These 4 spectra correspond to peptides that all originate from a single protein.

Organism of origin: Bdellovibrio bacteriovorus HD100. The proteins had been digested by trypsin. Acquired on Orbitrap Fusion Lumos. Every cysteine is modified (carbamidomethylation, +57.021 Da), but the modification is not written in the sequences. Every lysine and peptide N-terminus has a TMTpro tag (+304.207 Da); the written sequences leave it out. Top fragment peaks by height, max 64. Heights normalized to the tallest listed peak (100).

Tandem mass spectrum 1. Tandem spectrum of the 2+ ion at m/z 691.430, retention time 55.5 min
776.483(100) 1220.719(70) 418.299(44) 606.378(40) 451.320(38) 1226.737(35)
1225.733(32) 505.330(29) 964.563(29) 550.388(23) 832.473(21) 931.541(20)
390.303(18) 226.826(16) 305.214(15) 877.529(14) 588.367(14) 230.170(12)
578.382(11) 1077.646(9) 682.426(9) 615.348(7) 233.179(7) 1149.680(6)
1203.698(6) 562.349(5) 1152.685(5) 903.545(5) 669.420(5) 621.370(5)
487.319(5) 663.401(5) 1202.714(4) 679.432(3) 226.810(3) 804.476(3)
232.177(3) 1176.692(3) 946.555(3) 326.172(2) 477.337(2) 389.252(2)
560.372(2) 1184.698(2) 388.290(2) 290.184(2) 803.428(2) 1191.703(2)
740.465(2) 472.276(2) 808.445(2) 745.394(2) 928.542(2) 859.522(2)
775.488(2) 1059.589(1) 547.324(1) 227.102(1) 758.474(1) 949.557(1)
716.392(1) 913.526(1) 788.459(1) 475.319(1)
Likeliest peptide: LSTPEVK (confidence 99%)
Peak annotations:
227.10 → internal PE
305.21 → tag ion
326.17 → internal PEV
390.30 → a1
418.30 → b1
451.32 → y1
477.34 → a2
487.32 → b2-H2O
505.33 → b2
550.39 → y2
578.38 → a3
588.37 → b3-H2O
606.38 → b3
679.43 → y3
682.43 → p-H2O 2+
758.47 → y4-H2O
776.48 → y4
804.48 → a5
832.47 → b5
859.52 → y5-H2O
877.53 → y5
903.55 → a6
913.53 → b6-H2O
931.54 → b6
946.56 → y6-H2O
964.56 → y6

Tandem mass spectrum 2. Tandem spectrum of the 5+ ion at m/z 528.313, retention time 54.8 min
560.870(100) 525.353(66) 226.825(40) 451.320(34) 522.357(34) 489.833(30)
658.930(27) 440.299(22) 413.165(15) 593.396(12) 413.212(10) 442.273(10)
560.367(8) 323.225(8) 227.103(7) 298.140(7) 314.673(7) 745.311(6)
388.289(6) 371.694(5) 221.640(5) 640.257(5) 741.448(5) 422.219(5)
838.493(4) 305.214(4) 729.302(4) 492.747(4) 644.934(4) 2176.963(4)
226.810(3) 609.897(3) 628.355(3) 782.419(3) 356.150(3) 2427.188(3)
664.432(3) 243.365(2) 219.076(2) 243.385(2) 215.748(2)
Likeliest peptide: KAAVAAPVPEADASSAAAK (confidence 99%)
Peak annotations:
227.10 → internal PE
298.14 → internal PEA
305.21 → tag ion
413.17 → internal PEAD
440.30 → b3 2+
451.32 → y1
489.83 → b4 2+
522.36 → y2
525.35 → b5 2+
560.87 → b6 2+
593.40 → y3
658.93 → b8 2+
664.43 → y4
838.49 → y6

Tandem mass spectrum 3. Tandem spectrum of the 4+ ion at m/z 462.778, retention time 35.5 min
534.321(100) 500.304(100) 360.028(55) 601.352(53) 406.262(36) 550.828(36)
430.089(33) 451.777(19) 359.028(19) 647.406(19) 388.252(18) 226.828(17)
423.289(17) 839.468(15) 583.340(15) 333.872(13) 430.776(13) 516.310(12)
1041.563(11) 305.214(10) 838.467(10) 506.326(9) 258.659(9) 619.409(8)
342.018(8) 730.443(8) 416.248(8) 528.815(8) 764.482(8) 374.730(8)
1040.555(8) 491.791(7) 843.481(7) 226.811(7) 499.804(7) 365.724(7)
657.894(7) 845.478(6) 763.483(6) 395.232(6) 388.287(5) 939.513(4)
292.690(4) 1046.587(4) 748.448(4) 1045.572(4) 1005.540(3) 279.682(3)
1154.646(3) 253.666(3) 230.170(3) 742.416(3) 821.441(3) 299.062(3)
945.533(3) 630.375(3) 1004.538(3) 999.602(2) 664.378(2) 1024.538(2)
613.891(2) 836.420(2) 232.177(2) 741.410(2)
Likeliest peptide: TQITTPSAHKR (confidence 99%)
Peak annotations:
305.21 → tag ion
333.87 → y6 3+
406.26 → b1
451.78 → y5 2+
491.79 → y6-NH3 2+
500.30 → y6 2+
506.33 → a2
516.31 → b2-H2O
534.32 → b2
550.83 → y7 2+
601.35 → y8 2+
619.41 → a3
630.38 → b3-NH3
647.41 → b3
657.89 → y9 2+
730.44 → b4-H2O
748.45 → b4
999.60 → y6

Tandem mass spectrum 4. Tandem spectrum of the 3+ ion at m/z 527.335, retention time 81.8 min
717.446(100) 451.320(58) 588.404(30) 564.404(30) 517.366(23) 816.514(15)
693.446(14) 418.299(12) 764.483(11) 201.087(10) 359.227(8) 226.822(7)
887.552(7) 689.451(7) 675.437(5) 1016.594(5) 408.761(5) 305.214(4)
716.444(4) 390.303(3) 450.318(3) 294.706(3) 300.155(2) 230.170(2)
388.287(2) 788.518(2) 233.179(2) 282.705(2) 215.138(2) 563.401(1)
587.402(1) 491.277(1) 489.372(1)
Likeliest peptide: LVAEVAELK (confidence 99%)
Peak annotations:
201.09 → internal AE
282.71 → y2 2+
300.16 → internal VAE
305.21 → tag ion
390.30 → a1
418.30 → b1
451.32 → y1
489.37 → a2
517.37 → b2
564.40 → y2
588.40 → b3
675.44 → y3-H2O
689.45 → a4
693.45 → y3
717.45 → b4
764.48 → y4
788.52 → a5
816.51 → b5
887.55 → b6
1016.59 → b7

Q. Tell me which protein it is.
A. Translation initiation factor IF-2 (infB, Q6MMS6).

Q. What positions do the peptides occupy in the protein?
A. KAAVAAPVPEADASSAAAK (74-92), TQITTPSAHKR (377-387), LVAEVAELK (631-639), LSTPEVK (792-798).

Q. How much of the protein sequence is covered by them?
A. Coverage by residue: 46 of 975 (5%).